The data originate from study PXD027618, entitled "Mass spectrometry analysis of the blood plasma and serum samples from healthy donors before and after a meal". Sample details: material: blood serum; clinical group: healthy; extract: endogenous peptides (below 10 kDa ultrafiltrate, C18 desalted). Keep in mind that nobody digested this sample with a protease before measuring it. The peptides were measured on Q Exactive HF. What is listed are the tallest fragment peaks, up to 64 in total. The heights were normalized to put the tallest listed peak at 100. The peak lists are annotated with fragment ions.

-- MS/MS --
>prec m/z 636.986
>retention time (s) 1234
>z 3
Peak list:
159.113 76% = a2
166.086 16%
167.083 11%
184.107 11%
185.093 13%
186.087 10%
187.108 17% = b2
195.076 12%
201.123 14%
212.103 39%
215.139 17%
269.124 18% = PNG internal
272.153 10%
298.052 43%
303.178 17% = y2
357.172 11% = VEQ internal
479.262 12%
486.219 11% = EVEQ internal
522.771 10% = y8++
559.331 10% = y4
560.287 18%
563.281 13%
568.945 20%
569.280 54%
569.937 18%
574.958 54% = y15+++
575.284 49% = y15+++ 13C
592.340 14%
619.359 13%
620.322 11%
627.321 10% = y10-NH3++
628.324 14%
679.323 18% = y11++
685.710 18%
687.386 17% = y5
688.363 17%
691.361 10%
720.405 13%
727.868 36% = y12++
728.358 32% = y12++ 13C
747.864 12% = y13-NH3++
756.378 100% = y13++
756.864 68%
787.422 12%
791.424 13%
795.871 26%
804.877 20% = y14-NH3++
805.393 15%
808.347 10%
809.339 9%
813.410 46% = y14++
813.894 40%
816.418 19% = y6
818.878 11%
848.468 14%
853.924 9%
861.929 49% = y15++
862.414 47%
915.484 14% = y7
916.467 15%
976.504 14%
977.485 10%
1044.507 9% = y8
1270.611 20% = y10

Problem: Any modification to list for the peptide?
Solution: None.

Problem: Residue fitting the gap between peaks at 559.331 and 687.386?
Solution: The difference is 128.055, which corresponds to glutamine (Q), residue mass 128.059.

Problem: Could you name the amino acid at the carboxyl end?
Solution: Glutamine, symbol Q.

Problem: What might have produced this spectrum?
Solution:
- SVPNGPSPEEVEQQKRQ (prob. 0.99)